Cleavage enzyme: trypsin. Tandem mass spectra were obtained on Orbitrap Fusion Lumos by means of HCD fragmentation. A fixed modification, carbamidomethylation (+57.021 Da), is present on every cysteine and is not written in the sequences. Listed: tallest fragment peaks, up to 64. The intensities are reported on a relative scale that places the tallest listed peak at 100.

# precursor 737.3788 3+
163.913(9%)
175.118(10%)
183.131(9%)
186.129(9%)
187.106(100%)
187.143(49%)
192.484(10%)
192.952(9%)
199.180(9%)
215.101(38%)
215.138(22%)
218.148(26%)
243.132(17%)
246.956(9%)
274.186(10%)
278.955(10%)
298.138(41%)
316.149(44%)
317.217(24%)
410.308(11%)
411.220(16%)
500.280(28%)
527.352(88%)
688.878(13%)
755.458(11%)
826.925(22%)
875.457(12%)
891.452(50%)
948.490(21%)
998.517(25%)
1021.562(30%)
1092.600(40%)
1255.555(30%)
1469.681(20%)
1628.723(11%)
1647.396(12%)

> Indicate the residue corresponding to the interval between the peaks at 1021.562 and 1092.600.
Between the peaks lies a gap of 71.038, matching alanine (A), for which the residue mass is 71.037.

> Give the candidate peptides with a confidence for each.
DVTIEEFNAVAHELDPIVAK
P(correct): 99%
Alternative assignments: none

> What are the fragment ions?
187.11 [a2], 527.35 [y5], 891.45 [y16 2+], 187.14 [internal TI-CO], 316.15 [b3], 298.14 [b3-H2O], 1092.60 [y10], 215.10 [b2], 1021.56 [y9], 218.15 [y2], 998.52 [y18 2+], 317.22 [y3], 215.14 [internal TI], 826.93 [y15 2+], 243.13 [internal IE], 411.22 [b4-H2O], 688.88 [y13 2+], 755.46 [y7]

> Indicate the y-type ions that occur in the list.
y2, y3, y5, y7, y9, y10, y13, y15, y16 and y18.

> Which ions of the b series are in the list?
b2 and b3.